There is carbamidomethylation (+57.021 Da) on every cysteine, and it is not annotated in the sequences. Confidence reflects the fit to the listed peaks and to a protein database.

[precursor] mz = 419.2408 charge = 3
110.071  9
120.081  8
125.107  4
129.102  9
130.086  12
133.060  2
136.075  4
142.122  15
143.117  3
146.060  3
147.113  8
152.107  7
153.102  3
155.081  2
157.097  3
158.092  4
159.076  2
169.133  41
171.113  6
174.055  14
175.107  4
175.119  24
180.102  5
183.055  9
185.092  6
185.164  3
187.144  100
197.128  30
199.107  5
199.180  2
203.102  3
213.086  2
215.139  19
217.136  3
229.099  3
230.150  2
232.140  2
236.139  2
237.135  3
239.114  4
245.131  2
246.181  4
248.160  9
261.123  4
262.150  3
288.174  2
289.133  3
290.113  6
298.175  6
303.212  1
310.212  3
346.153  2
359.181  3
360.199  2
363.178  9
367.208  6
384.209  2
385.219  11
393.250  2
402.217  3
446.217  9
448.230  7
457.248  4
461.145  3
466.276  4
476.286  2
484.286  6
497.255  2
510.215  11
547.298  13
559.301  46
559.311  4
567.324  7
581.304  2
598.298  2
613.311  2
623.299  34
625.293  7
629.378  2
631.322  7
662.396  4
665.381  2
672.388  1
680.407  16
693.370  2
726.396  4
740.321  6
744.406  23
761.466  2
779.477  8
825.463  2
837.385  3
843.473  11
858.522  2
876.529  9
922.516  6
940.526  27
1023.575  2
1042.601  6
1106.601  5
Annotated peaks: {"147.113": "y1 +K", "248.160": "y2 +T", "385.219": "y3 +H", "484.286": "y4 +V", "631.322": "y5 +M(+15.99)", "744.406": "y6 +L", "843.473": "y7 +V", "940.526": "y8 +P", "215.139": "b2 +LT", "129.102": "y1-H2O", "130.086": "y1-NH3", "230.150": "y2-H2O", "367.208": "y3-H2O", "466.276": "y4-H2O", "567.324": "y5-CH4SO", "613.311": "y5-H2O", "680.407": "y6-CH4SO", "726.396": "y6-H2O", "779.477": "y7-CH4SO", "825.463": "y7-H2O", "876.529": "y8-CH4SO", "922.516": "y8-H2O", "197.128": "b2-H2O", "298.175": "b3-H2O", "187.144": "a2", "310.212": "int PVL", "457.248": "int PVLM(+15.99)", "497.255": "int LM(+15.99)VH", "693.370": "int PVLM(+15.99)VH", "110.071": "Imm-H"}
Candidate peptides:
  LTTPVLM(+15.99)VHTK, 99%
Molecular formula: C56H98N14O16S | Intensity explained: 46% | Bonds covered: 9 of 10 | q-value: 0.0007 | Residues the ladder does not order: L1-T2

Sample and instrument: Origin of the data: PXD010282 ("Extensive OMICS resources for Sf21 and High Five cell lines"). Species in the dataset: Spodoptera frugiperda and Trichoplusia ni. Sample details: strain: Sf21; material: cells; extract: tryptic peptides, high pH reversed-phase prefractionated; method: MaxQuant Andromeda peak list, HCD FTMS. Proteins were proteolysed with trypsin. Charge deconvolution was applied to those fragments whose charge was readable.